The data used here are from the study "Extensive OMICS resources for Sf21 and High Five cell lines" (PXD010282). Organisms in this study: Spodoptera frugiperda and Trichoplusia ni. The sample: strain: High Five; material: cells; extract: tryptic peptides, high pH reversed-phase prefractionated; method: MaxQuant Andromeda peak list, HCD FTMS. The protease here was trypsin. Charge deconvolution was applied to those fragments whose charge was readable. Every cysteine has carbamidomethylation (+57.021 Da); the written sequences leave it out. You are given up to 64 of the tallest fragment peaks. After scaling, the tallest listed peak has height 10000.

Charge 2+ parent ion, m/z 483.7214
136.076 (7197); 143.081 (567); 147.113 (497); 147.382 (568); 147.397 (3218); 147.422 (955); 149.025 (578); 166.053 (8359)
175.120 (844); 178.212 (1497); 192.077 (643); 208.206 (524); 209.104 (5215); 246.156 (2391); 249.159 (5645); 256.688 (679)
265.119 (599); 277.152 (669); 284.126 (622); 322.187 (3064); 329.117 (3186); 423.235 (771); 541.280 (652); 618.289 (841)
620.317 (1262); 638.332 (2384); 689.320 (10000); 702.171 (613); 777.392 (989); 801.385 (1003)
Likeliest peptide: AHLTSQYM[Oxidation]
Est. probability: 99%
Elemental formula: C41H63N11O14S | Precursor error: +0.6 ppm | Matched intensity: 50% | Cleavages seen: 5 of 7 | Observed mass: 965.428 Da | Peptide ends: one end was not made by the enzyme | Order taken from the database: A1-H2, S5-Q6
What each peak is:
mz,ion
166.053,y1
329.117,y2
209.104,b2
322.187,b3
423.235,b4
638.332,b6
801.385,b7
265.119,y2-CH4SO
620.317,b6-H2O
136.076,immonium Y